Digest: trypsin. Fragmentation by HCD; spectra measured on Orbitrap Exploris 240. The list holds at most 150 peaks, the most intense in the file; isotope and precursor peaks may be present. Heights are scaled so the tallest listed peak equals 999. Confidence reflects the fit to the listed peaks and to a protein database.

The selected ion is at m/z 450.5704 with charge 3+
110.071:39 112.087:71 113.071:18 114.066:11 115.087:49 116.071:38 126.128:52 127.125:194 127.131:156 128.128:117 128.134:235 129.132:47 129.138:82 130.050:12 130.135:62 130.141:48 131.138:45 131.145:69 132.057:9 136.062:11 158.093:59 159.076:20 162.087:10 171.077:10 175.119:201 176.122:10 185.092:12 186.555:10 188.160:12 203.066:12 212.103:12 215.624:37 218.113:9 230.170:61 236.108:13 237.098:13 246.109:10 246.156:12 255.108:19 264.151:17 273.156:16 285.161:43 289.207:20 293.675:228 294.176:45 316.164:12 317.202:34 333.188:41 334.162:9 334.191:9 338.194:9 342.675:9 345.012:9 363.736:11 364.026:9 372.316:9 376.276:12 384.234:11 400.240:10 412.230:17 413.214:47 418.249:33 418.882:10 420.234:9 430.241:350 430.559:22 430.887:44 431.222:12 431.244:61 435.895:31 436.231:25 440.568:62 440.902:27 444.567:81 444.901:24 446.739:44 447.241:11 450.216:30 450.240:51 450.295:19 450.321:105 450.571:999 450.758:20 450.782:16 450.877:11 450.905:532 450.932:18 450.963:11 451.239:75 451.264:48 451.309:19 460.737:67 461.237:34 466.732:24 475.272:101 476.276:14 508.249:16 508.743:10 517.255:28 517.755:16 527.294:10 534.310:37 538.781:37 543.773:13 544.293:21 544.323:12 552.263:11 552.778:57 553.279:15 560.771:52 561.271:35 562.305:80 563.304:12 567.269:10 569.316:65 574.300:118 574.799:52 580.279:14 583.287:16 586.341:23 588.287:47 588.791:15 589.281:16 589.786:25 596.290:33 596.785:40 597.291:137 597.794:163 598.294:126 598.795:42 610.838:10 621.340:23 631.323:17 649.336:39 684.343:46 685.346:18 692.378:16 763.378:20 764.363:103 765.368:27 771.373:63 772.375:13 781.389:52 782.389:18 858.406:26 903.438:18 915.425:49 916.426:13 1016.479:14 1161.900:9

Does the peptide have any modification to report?
Yes - a TMT 6/10/11-plex tag on the N-terminus.

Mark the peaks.
y1 +R = 175.12, y2 +A = 246.16, y3 +S = 333.19, y4 +P = 430.24, y4 2+ = 215.62, y5 +R = 586.34, y5 2+ = 293.68, y9 2+ = 466.73, y10 2+ +T = 517.26, b1 +(tmt)-S = 317.20, b2 +T = 418.25, b3 +G = 475.27, b4 +S = 562.31, b5 +S = 649.34, b6 +D = 764.36, b7 2+ +R = 460.74, b9 2+ +PS = 552.78, y1-NH3 = 158.09, y3-NH3 = 316.16, y4-H2O = 412.23, y4-NH3 = 413.21, y5-NH3 = 569.32, y5-NH3 2+ = 285.16, y6-NH3 = 684.34, y6-NH3 2+ = 342.68, y7-NH3 = 771.37, y8-NH3 = 858.41, y9-NH3 = 915.43, y10-NH3 = 1016.48, y10-H2O 2+ = 508.25, y10-NH3 2+ = 508.74, b2-H2O = 400.24, b4-H2O = 544.29, b5-H2O = 631.32, b7-NH3 = 903.44, b9-H2O 2+ = 543.77, a1 = 289.21, a4 = 534.31, a5 = 621.34, precursor-H2O 3+ = 444.57, precursor 3+ = 450.57, int TG = 159.08, int PS = 185.09, int SD = 203.07, int TGS = 246.11, immonium R-NH3 = 112.09, whole tag = 230.17, reporter ion = 126.13, reporter ion = 127.13, reporter ion = 127.13, reporter ion = 128.13, reporter ion = 128.13, reporter ion = 129.13, reporter ion = 129.14, reporter ion = 130.14, reporter ion = 130.14, reporter ion = 131.14, reporter ion = 131.15, y1 isotope = 176.12, y5 2+ isotope = 294.18, y3 isotope = 334.19, precursor-H2O 3+ isotope = 444.90, b7 2+ isotope = 461.24, b3 isotope = 476.28, y10 2+ isotope = 517.76, b9 2+ isotope = 553.28, b4 isotope = 563.30, y6-NH3 isotope = 685.35, b6 isotope = 765.37, y7-NH3 isotope = 772.38, y9-NH3 isotope = 916.43

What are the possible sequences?
1. (tmt)-STGSSDRPSAR: 0.99

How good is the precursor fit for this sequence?
Theoretical m/z 450.5705; mass error -0.3 ppm.

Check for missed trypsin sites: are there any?
Zero.

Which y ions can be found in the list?
y1, y2, y3, y4, y5, y9 and y10.